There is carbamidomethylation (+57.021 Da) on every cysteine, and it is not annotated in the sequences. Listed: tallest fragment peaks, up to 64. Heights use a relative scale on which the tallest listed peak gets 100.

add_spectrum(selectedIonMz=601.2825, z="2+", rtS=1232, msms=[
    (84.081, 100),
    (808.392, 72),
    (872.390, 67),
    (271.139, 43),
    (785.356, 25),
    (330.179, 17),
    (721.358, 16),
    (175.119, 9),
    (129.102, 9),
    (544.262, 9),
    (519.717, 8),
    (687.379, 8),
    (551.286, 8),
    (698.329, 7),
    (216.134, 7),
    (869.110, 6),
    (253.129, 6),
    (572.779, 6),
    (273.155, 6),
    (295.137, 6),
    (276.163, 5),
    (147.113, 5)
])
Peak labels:
- y1, 175.119
- y2, 276.163
- y4, 551.286
- y5, 698.329
- y6, 785.356
- y7, 872.390
- b2, 330.179
- y6-CH4SO, 721.358
- y7-CH4SO, 808.392
Peptide call: SK(+114.04)SSM(+15.99)FQTR
Confidence: confident
Modified residues: a diglycine remnant of ubiquitin on K2 and oxidation on M5
Molecular formula: C48H80N16O18S
Calculated monoisotopic mass: 1200.5557 Da
Mass error: -4.4 ppm
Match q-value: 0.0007
Species: Mus musculus
Neutral mass: 1200.550 Da
Residues whose order the peaks leave open: S1-K2, F6-Q7

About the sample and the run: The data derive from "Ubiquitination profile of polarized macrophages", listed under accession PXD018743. The sample comes from Mus musculus. Experimental condition: material: macrophages; treatment: interleukin-4; extract: K-ε-GG ubiquitin remnant peptide enrichment. Digestion was done with trypsin. Run on Q Exactive, fragmented with HCD.